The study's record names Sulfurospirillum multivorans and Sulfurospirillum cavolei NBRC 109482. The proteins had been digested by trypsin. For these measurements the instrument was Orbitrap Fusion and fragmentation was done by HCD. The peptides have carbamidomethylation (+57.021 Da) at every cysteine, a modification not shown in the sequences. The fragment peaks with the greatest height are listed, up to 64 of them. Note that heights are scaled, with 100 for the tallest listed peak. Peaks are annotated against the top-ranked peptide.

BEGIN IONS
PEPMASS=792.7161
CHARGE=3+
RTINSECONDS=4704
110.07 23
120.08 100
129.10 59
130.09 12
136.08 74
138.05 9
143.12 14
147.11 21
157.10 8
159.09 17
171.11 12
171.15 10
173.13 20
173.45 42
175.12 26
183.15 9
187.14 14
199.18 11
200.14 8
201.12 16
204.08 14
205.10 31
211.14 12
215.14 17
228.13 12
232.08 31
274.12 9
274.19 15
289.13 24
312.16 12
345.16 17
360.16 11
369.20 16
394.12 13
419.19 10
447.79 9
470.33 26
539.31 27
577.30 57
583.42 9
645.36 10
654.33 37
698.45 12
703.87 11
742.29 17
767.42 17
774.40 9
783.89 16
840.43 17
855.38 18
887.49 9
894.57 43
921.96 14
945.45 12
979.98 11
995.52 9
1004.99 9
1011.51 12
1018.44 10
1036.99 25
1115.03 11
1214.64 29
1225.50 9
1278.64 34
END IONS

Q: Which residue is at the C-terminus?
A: The residue is arginine (R).

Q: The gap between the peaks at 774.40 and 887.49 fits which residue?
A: A difference of 113.09 is observed; it matches leucine or isoleucine (L/I), residue mass 113.08.

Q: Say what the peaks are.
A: y1+ 175.12, y2+ 274.19, y5+ 645.36, y6+ 774.40, y7+ 887.49, y10+ 1278.64, y11++ 703.87, y12++ 783.89, y13++ 840.43, y14++ 921.96, y16++ 1036.99, y18++ 1115.03, b2+ 205.10, b4+ 419.19, y10-CH4SO+ 1214.64, y16-CH4SO++ 1004.99, internal DDY 394.12, F immonium 120.08, Y immonium 136.08

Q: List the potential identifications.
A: FGVDDYLCKPFM[Oxidation]LEELEVR
Assignment confidence: almost certain, 99%

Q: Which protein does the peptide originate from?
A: OmpR like DNA-binding response regulator (SMUL_1211, A0AA86AL47, Sulfurospirillum multivorans), residues 96 to 114.